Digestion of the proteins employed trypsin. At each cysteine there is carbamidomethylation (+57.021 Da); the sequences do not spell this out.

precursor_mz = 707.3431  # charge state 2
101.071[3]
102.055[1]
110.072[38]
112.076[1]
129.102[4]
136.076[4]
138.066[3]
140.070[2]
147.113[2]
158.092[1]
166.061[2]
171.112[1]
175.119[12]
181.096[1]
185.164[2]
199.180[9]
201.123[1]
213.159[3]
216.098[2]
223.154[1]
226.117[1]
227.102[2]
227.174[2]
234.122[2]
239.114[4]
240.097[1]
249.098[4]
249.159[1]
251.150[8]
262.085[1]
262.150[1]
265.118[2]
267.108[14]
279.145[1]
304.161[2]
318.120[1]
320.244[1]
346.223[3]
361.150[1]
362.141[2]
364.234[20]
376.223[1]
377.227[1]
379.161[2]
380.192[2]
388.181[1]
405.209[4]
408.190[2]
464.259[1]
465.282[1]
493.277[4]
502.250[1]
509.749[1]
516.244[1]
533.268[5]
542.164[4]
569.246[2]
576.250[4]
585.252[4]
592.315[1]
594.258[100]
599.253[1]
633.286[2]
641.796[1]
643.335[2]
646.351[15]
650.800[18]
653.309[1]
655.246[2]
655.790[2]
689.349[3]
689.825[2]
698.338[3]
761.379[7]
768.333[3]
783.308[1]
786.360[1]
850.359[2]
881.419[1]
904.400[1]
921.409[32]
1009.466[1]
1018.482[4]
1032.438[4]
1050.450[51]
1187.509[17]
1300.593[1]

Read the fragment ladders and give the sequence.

The precursor appears at m/z 707.3431 with charge 2+; its neutral mass is 1412.672 Da.

Here is the y series, read from the C-terminus and starting from water plus a proton (19.018):
y1 175.119: +156.101 = R
y2 304.161: +129.042 = E
y3 405.209: +101.048 = T
y4 533.268: +128.059 = Q
y5 646.351: +113.083 = L/I
y6 761.379: +115.028 = D
y7 921.409: +160.030 = C(+57.02)
y8 1050.450: +129.041 = E
y9 1187.509: +137.059 = H
y10 1300.593: +113.084 = L/I
Whole peptide (MH+) minus the last y ion: 113.09 = L/I

The b ladder begins at 1.007 (a proton) and is read from the N-terminus:
b2 227.174: +226.167 = tentatively L/I + L/I
b3 364.234: +137.060 = H
b4 493.277: +129.043 = E
b5 653.309: +160.032 = C(+57.02)
b6 768.333: +115.024 = D
b7 881.419: +113.086 = L/I
b8 1009.466: +128.047 = Q
Whole peptide (MH+, less water) minus the last b ion: 386.20 = a stretch that the mass alone does not identify

Assigned peptide ILHECDLQTER, theoretical mass 1412.672 Da. The mass differences alone cannot distinguish L from I.

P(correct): 0.99
Peak identities: {"175.119": "y1", "304.161": "y2", "405.209": "y3", "533.268": "y4", "646.351": "y5", "761.379": "y6", "921.409": "y7", "1050.450": "y8", "1187.509": "y9", "594.258": "y9++", "1300.593": "y10", "650.800": "y10++", "227.174": "b2", "364.234": "b3", "493.277": "b4", "653.309": "b5", "768.333": "b6", "881.419": "b7", "1009.466": "b8", "158.092": "y1-NH3", "388.181": "y3-NH3", "516.244": "y4-NH3", "1032.438": "y8-H2O", "585.252": "y9-H2O++", "641.796": "y10-H2O++", "346.223": "b3-H2O", "199.180": "a2", "465.282": "a4", "698.338": "parent-H2O++", "223.154": "LH-CO internal", "239.114": "HE-CO internal", "249.098": "HE-H2O internal", "251.150": "LH internal", "267.108": "HE internal", "380.192": "LHE internal", "542.164": "HECD internal", "101.071": "immonium Q", "102.055": "immonium E", "110.072": "immonium H"}